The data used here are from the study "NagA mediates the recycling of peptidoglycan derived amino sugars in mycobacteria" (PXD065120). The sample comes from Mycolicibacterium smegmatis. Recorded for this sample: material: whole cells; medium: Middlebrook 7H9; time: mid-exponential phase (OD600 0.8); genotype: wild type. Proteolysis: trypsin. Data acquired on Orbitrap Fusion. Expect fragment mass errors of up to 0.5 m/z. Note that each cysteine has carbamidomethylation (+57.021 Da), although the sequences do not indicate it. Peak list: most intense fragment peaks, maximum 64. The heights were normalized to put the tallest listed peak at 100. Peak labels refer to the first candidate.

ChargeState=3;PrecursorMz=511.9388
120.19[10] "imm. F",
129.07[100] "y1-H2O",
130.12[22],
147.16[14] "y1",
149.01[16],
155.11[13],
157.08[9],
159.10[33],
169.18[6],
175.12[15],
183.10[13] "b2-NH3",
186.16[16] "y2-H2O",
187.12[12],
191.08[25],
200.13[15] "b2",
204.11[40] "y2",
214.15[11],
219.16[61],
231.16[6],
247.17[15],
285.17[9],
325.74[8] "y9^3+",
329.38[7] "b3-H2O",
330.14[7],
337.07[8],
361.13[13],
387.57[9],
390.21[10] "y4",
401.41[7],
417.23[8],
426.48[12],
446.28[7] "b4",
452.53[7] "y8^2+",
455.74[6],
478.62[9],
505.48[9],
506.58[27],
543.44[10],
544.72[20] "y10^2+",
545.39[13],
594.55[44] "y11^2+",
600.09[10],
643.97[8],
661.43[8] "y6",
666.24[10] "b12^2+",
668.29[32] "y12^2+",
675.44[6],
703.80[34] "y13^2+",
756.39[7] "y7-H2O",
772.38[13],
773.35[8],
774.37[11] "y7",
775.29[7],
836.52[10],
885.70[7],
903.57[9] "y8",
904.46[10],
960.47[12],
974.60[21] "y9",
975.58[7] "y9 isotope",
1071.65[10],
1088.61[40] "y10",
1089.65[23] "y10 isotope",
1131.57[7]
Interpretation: KAFVNAELRDGEGK
Posterior probability: 0.99
Lower-ranked matches: none close
Formula: C66H108N20O22
Calculated mass: 1532.7947 Da
Share of listed intensity explained: 51%
Bond coverage: 11 of 13
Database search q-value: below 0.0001
Taxon: Mycolicibacterium smegmatis